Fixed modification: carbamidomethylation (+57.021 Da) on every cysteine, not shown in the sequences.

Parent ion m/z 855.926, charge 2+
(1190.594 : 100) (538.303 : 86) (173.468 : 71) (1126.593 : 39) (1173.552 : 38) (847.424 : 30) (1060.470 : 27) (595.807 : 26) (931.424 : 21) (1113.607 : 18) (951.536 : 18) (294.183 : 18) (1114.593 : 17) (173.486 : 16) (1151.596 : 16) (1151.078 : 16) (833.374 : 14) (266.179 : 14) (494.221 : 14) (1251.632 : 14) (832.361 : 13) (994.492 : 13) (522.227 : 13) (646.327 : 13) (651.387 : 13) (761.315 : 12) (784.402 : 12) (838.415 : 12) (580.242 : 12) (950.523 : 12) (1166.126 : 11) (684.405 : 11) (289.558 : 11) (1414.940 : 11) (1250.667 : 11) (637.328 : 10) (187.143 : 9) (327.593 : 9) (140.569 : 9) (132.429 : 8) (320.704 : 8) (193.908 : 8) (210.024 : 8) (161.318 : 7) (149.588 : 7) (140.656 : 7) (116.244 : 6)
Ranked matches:
* SANSTHYAVEIPFFK [99%]
Theoretical neutral mass: 1709.8413 Da
Cleavages seen: 8 of 14
Species: Schizosaccharomyces japonicus
Neutral mass: 1709.837 Da
Order not shown by the fragments: S1-T5, P12-F13, F14-K15
Peak annotations: 294.183 = y_2 +FK; 538.303 = y_4 +PF; 651.387 = y_5 +I; 950.523 = y_8 +AVE; 1113.607 = y_9 +Y; 1250.667 = y_10 +H; 761.315 = b_7; 832.361 = b_8 +A; 931.424 = b_9 +V; 1060.470 = b_10 +E; 1173.552 = b_11 +I; 580.242 = b_6-H2O; 522.227 = b_10-NH3²⁺; 847.424 = parent-NH3²⁺

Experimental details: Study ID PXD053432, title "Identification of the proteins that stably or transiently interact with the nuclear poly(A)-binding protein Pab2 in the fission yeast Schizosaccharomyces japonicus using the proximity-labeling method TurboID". The sample was taken from Schizosaccharomyces japonicus. Conditions of this sample: material: vegetative cells; genotype: Pab2-TurboID fusion; treatment: bait: Pab2-TurboID proximity labeling; extract: streptavidin enrichment of biotinylated proteins. Protease used: trypsin. Fragmentation by HCD; spectra measured on Orbitrap Fusion.